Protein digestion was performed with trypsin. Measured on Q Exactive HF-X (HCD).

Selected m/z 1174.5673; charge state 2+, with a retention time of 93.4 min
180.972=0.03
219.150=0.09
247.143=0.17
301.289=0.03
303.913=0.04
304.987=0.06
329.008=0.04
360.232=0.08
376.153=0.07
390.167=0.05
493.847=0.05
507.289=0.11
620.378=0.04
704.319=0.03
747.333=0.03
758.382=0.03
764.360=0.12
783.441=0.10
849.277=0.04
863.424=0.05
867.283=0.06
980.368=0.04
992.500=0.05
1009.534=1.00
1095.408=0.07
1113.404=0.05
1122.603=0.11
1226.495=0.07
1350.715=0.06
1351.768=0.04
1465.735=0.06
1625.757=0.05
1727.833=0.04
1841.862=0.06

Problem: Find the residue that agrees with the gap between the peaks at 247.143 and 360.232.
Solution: The match is leucine or isoleucine (L/I): gap 113.089, residue mass 113.084.

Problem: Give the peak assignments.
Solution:
507.289,y4
620.378,y5
783.441,y6
1009.534,y8
1122.603,y9
1350.715,y11
1465.735,y12
1625.757,y13
247.143,b2
360.232,b3
1113.404,b9
1226.495,b10
1841.862,b15
992.500,y8-NH3
980.368,b8-H2O
1095.408,b9-H2O
219.150,a2
376.153,internal-IM(ox)D
764.360,internal-PEYLNF

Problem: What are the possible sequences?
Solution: {"VFIM(ox)DTC(cam)DDLIPEYLNFVK": "99%"}

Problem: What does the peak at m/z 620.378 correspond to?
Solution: The peak at m/z 620.378 comes from y5, that is, the last 5 residues (LNFVK), charge 1+.

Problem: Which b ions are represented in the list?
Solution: b2, b3, b9, b10 and b15.